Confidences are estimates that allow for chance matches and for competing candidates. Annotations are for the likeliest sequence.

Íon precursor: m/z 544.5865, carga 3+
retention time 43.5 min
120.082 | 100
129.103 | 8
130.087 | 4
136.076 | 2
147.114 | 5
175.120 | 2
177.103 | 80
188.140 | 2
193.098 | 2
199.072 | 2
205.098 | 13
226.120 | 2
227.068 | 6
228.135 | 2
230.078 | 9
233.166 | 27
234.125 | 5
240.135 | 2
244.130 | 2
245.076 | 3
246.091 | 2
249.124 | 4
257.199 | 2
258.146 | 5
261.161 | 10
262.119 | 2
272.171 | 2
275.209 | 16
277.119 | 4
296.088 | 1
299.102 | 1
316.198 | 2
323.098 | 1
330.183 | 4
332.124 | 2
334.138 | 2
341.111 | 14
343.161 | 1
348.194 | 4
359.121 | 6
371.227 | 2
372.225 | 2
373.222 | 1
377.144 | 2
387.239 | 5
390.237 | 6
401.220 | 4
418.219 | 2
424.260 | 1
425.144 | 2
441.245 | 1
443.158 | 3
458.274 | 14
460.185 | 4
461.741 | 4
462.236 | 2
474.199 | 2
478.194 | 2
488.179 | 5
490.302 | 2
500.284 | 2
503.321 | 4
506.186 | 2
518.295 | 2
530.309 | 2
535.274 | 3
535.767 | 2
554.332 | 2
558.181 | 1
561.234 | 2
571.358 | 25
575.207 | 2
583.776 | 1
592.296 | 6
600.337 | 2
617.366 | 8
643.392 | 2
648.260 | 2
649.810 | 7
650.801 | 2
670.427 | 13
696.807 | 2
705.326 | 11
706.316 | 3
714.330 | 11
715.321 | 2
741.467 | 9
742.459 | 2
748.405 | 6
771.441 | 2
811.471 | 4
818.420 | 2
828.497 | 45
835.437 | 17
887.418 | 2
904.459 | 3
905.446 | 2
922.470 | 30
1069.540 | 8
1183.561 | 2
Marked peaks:
m/z 120.082: imm F
m/z 129.103: y1-H2O
m/z 130.087: y1-NH3
m/z 147.114: y1
m/z 177.103: a2
m/z 205.098: b2
m/z 227.068: internal ED-H2O
m/z 228.135: internal NL
m/z 230.078: internal DN
m/z 234.125: internal NF-CO
m/z 244.130: internal DK
m/z 245.076: internal ED
m/z 246.091: internal MN
m/z 249.124: internal FE-CO
m/z 257.199: y2-H2O
m/z 262.119: internal NF
m/z 275.209: y2
m/z 277.119: internal FE
m/z 334.138: b3
m/z 341.111: internal EDN-H2O
m/z 343.161: internal NLD
m/z 359.121: internal EDN
m/z 372.225: y3-H2O
m/z 390.237: y3
m/z 418.219: y7^2+
m/z 461.741: y8^2+
m/z 503.321: y4
m/z 535.274: y9^2+
m/z 592.296: y10^2+
m/z 600.337: y5-NH3
m/z 617.366: y5
m/z 649.810: y11^2+
m/z 705.326: y12-H2O^2+
m/z 714.330: y12^2+
m/z 748.405: y6
m/z 835.437: y7
m/z 904.459: y8-H2O
m/z 905.446: y8-NH3
m/z 922.470: y8
m/z 1069.540: y9
Top candidate: GFEDNFSSMNLDKK
P(correct): 0.99
Other contenders: none in contention
Modified residues: none | Theoretical neutral mass: 1630.7297 Da | Backbone bonds with an ion: 12 of 13 | Measured neutral mass: 1630.738 Da | Order not shown by the fragments: G1-F2

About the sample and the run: Material from Homo sapiens was analysed. Fragmentation was done with HCD.